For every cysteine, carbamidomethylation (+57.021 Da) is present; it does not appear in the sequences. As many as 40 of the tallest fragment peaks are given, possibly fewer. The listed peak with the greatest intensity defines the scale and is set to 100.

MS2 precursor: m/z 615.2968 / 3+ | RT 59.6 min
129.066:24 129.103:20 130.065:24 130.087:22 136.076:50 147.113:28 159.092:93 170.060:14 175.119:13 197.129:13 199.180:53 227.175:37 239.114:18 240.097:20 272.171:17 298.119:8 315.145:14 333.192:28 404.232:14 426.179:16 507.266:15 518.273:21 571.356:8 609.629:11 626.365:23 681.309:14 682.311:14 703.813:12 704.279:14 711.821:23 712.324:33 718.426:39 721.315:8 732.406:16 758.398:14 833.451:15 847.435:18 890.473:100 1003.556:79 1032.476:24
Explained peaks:
147.113 y1
333.192 y2
404.232 y3
518.273 y4
732.406 y6
1032.476 y8
129.103 y1-H2O
130.087 y1-NH3
239.114 b2-H2O
240.097 b2-NH3
426.179 b3-NH3
681.309 b5-H2O
136.076 imm(Y)
159.092 imm(W)
Possible sequences:
* QQWQQLYDTLNAWK and a sodium ion in place of a proton (+21.982 Da), position not fixed by the fragments	0.40
* none of these	0.60

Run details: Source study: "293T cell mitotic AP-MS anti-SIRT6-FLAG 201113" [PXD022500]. The sample analysed here came from Homo sapiens. The sample: strain: HEK293T; material: cells; treatment: paclitaxel (mitotic arrest); time: mitosis; medium: DMEM with 10% fetal bovine serum; extract: anti-FLAG immunoprecipitation, in-gel digest. Peptides were generated by digestion with trypsin. Data were collected with HCD fragmentation on Q Exactive HF.